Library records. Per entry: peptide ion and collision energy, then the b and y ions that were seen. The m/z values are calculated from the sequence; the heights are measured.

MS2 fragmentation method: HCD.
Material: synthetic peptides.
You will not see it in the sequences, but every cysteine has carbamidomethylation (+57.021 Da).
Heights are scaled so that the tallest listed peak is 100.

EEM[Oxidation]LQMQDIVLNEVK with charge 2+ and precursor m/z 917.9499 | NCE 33
147.11 25 y1
246.18 34 y2
259.09 32 b2
375.22 9 y3
406.13 89 b3
489.27 67 y4
519.21 8 b4
602.35 100 y5
647.27 14 b5
701.42 57 y6
778.31 9 b6
814.50 27 y7
929.53 49 y8
1057.59 49 y9
1188.63 92 y10
1316.69 38 y11
1429.77 14 y12

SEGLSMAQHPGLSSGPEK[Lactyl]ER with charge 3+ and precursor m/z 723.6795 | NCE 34
175.12 11 y1
217.08 35 b2
274.10 49 b3
304.16 2 y2
365.69 3 y5²⁺
387.19 3 b4
394.20 2 y6²⁺
504.28 5 y3
614.81 11 y11²⁺
683.34 11 y12²⁺
730.37 8 y5
747.37 2 y13²⁺
782.89 6 y14²⁺
787.39 7 y6
804.36 3 b8
848.41 8 y15²⁺
874.43 9 y7
891.93 24 y16²⁺
948.47 5 y17²⁺
961.46 20 y8
976.98 16 y18²⁺
1074.54 4 y9
1131.56 11 y10
1228.62 100 y11
1365.68 7 y12

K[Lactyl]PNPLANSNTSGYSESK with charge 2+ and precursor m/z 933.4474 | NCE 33
147.11 33 y1
234.14 36 y2
298.18 61 b2
412.22 97 b3
450.22 40 y4
509.27 13 b4
613.28 11 y5
622.36 19 b5
670.30 21 y6
693.39 12 b6
727.84 43 y14²⁺
757.34 16 y7
833.39 19 y16²⁺
858.38 24 y8
972.43 19 y9
1059.46 32 y10
1173.50 40 y11
1244.54 81 y12
1357.62 25 y13
1454.68 100 y14
1568.72 12 y15

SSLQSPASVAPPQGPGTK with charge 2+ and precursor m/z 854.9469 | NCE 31
147.11 3 y1
175.07 4 b2
288.16 9 b3
305.18 7 y3
402.23 8 y4
416.21 6 b4
426.73 1 y9²⁺
459.26 9 y5
503.25 12 b5
519.78 2 y11²⁺
555.30 1 y12²⁺
587.31 2 y6
600.30 2 b6
603.83 3 y13²⁺
647.34 3 y14²⁺
671.34 4 b7
684.37 13 y7
758.37 1 b8
781.42 100 y8
852.46 34 y9
857.44 1 b9
928.47 5 b10
951.53 5 y10
1038.56 10 y11
1109.59 6 y12
1206.65 43 y13
1293.68 16 y14
1404.71 2 b15
1421.74 1 y15

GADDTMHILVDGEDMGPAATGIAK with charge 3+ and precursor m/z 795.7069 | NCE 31
129.07 19 b2
147.11 62 y1
218.15 30 y2
244.09 16 b3
316.19 1 y7²⁺
359.12 6 b4
364.72 31 y8²⁺
388.26 15 y4
393.23 14 y9²⁺
421.18 13 b8²⁺
460.17 5 b5
477.72 3 b9²⁺
489.30 18 y5
516.26 10 y11²⁺
560.34 17 y6
584.77 5 b11²⁺
591.21 2 b6
609.30 7 y13²⁺
613.28 6 b12²⁺
631.38 29 y7
716.34 6 y15²⁺
728.27 19 b7
728.43 63 y8
772.88 2 y16²⁺
785.45 100 y9
841.35 26 b8
916.49 6 y10
954.43 26 b9
999.43 3 b20²⁺
1031.52 19 y11
1053.50 20 b10
1071.51 9 y21²⁺
1160.56 11 y12
1168.53 9 b11
1217.58 3 y13
1225.55 2 b12
1332.61 3 y14
1600.66 4 b15
1657.68 3 b16
1657.85 2 y17

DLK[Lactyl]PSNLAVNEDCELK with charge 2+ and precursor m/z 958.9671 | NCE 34
147.11 12 y1
229.12 21 b2
260.20 24 y2
389.24 14 y3
429.23 100 b3
1528.69 16 b13

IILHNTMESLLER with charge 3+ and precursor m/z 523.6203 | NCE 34
175.12 45 y1
209.13 2 y3²⁺
227.18 20 b2
265.67 2 y4²⁺
296.18 2 b5²⁺
304.16 28 y2
340.26 2 b3
346.71 6 b6²⁺
417.25 85 y3
477.32 9 b4
520.27 2 b9²⁺
530.33 35 y4
591.36 14 b5
615.30 26 y10²⁺
617.36 100 y5
633.35 2 b11²⁺
671.84 6 y11²⁺
692.41 40 b6
728.38 24 y12²⁺
746.40 87 y6
823.45 10 b7
877.44 17 y7
952.49 8 b8
978.49 19 y8
1039.52 6 b9
1092.54 50 y9
1229.59 3 y10

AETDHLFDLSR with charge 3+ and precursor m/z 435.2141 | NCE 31
175.12 39 y1
201.09 54 b2
262.15 20 y2
277.61 1 b5²⁺
319.17 2 y5²⁺
375.24 45 y3
417.16 5 b4
444.24 64 y7²⁺
490.26 42 y4
501.75 15 y8²⁺
552.28 52 y9²⁺
554.22 3 b5
616.80 16 y10²⁺
637.33 100 y5
667.30 5 b6
750.41 58 y6
814.37 2 b7
887.47 7 y7
929.40 2 b8
1002.50 2 y8

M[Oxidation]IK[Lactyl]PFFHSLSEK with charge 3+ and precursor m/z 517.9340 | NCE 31
147.11 63 y1
231.13 1 b3²⁺
261.13 13 b2
276.16 12 y2
279.65 1 b4²⁺
350.68 16 y6²⁺
363.19 22 y3
424.22 7 y7²⁺
426.72 2 b6²⁺
461.24 34 b3
476.27 11 y4
497.75 21 y8²⁺
538.77 2 b8²⁺
546.28 100 y9²⁺
563.30 39 y5
638.82 2 b10²⁺
646.34 54 y10²⁺
700.36 34 y6
702.88 1 y11²⁺
703.34 1 b11²⁺
705.36 3 b5
847.43 34 y7
852.43 5 b6
994.50 14 y8
1091.55 18 y9